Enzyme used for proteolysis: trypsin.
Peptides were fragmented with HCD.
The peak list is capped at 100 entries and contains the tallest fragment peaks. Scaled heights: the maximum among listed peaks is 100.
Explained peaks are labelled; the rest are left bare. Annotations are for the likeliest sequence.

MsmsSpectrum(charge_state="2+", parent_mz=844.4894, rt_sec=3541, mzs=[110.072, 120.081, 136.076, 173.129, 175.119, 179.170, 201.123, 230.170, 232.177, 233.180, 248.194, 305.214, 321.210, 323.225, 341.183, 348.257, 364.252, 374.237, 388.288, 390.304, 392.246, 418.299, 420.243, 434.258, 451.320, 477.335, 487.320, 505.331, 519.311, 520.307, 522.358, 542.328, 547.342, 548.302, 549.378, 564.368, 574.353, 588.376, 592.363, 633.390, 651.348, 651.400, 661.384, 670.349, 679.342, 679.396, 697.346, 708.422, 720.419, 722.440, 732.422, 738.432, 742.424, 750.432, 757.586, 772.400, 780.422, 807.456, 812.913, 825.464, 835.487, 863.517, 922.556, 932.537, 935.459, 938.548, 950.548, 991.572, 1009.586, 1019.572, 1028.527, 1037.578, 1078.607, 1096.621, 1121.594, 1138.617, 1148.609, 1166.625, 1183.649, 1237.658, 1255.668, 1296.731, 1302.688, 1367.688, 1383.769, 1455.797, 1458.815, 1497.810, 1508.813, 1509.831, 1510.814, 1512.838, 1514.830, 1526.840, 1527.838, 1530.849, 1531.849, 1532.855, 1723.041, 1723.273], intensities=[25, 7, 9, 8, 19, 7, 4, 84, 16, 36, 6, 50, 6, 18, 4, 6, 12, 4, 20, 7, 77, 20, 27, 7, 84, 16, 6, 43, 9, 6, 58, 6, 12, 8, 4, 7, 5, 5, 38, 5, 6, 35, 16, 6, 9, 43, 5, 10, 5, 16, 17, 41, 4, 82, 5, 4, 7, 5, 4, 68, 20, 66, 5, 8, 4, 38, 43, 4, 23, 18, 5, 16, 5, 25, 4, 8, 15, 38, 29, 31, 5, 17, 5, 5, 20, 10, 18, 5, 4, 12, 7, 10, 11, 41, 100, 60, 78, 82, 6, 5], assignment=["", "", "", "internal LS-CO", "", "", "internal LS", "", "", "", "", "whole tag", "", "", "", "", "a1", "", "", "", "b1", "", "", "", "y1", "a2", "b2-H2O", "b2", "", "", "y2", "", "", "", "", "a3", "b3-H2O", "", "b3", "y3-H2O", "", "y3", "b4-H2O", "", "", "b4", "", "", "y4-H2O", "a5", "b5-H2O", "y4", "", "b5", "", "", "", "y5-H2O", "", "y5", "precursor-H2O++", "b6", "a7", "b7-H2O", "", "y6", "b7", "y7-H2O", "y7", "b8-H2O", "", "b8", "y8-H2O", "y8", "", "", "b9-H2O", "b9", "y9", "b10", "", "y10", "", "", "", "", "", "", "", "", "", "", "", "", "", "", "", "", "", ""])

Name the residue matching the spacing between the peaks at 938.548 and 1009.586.
A residue mass of 71.037, that of alanine (A), matches the observed gap of 71.038.

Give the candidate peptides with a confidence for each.
[+304.2071]-SLSSALSSEAK[+304.2071]
Assignment confidence: secure, 99%

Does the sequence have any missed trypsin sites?
No missed cleavages.

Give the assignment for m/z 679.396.
m/z 679.396 corresponds to b4, i.e. the first 4 residues (SLSS), charge 1+.